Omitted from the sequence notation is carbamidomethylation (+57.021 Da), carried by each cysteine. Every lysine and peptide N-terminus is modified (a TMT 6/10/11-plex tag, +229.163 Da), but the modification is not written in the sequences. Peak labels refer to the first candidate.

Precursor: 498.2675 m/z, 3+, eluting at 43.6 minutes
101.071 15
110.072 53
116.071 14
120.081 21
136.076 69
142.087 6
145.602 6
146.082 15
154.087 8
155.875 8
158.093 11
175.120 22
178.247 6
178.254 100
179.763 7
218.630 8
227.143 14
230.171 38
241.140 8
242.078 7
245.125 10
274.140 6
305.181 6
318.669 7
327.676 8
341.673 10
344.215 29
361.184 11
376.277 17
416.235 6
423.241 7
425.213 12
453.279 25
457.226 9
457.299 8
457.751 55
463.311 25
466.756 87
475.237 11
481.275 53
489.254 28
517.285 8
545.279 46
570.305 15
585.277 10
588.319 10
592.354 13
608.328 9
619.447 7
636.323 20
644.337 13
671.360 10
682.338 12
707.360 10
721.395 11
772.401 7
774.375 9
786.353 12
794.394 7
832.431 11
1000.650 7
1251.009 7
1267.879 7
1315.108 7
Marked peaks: Imm-Q at 101.071, Imm-H at 110.072, Imm-Y at 136.076, cleaved tag at 230.171, b2++ at 241.140, b1 at 344.215, y1 at 376.277, a2 at 453.279, y2 at 463.311, b2 at 481.275, y3 at 592.354, b3 at 644.337, y4 at 721.395, b4 at 772.401, y5-NH3 at 832.431
Proposed peptides: {"NHYQEESK": "99%"}
Mods: only the fixed ones | Elemental formula: C59[13C]8H103N15[15N]2O21 | Calculated mass: 1491.7724 Da | Matched intensity: 34% | Backbone bonds with an ion: 7 of 7 | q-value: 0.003 | Protein match: DUF1232 domain-containing protein (Dhaf_0867, B8FX44) | Protein's organism: Desulfitobacterium hafniense | Observed mass: 1491.781 Da | Cleavage: one end was not made by the enzyme | Order not shown by the fragments: none

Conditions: The biological material was derived from Desulfitobacterium hafniense DCB-2. Sample conditions: strain: DCB-2; material: cells; extract: OFF-Gel peptide fraction; fraction: 05. Digestion of the proteins employed trypsin. Tandem mass spectra were obtained on Orbitrap Fusion Lumos by means of HCD fragmentation.